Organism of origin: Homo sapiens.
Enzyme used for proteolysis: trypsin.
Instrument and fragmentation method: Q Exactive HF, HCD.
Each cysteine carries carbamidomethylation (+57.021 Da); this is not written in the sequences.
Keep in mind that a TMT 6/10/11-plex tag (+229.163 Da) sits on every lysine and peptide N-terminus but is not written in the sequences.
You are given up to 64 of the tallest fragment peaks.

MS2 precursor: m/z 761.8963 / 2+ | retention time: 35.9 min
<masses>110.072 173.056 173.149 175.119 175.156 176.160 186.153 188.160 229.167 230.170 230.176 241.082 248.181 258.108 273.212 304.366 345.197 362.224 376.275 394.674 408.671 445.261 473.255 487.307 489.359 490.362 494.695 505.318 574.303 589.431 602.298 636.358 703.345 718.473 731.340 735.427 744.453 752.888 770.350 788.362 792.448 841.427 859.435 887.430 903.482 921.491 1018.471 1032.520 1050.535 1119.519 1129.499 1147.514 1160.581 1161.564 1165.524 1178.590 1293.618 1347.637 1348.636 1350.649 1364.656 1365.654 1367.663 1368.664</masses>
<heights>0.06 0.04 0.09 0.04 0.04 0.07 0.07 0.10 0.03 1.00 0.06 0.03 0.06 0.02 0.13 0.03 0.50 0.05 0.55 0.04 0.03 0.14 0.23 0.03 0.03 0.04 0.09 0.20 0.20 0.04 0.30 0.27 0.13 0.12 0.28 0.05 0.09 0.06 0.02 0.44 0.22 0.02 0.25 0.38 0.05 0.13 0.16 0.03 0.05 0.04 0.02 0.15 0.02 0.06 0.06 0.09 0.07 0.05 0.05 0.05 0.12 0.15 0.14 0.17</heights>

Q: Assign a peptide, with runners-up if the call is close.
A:
- DQEEGVMEK: 99%

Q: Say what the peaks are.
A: 230.170 -> whole tag, 376.275 -> y1, 345.197 -> b1, 788.362 -> b5, 887.430 -> b6, 602.298 -> b3, 731.340 -> b4, 636.358 -> y3, 859.435 -> a6, 473.255 -> b2, 792.448 -> y5, 505.318 -> y2, 574.303 -> a3, 1018.471 -> b7, 1147.514 -> b8, 445.261 -> a2, 703.345 -> a4, 921.491 -> y6, 1178.590 -> y8, 1161.564 -> y8-NH3, 752.888 -> p-H2O++, 735.427 -> y4, 1050.535 -> y7, 903.482 -> y6-H2O, 1119.519 -> a8, 1032.520 -> y7-H2O, 487.307 -> y2-H2O, 770.350 -> b5-H2O, 258.108 -> int. QE, 1160.581 -> y8-H2O, 1129.499 -> b8-H2O

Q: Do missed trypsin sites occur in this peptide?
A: No site was missed.